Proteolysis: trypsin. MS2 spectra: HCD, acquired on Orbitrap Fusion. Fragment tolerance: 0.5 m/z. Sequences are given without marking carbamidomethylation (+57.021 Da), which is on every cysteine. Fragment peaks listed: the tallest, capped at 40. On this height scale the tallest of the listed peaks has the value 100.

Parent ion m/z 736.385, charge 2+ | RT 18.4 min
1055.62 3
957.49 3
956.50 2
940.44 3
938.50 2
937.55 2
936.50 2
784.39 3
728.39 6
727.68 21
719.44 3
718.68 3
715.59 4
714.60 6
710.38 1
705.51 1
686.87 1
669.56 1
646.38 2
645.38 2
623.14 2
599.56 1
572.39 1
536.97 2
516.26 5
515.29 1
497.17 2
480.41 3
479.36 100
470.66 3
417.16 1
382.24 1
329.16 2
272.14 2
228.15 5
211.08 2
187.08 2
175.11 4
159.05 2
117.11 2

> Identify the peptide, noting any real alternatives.
* VQTADGVREVQNR [99%]

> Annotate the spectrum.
{"y8++": 479.36, "precursor-H2O++": 727.68, "b2": 228.15, "y4": 516.26, "y1": 175.11, "y6-NH3": 784.39, "y8-NH3": 940.44, "y8": 957.49, "y5": 645.38, "b2-NH3": 211.08, "b3": 329.16, "b9": 956.50, "b5": 515.29, "b4-H2O": 382.24}

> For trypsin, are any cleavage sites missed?
The missed-cleavage count is 1, with no cut after R8.

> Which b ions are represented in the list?
b2, b3, b5 and b9.

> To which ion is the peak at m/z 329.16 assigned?
m/z 329.16, ion b3, the first 3 residues (VQT), charge 1+.

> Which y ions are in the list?
y1, y4, y5 and y8.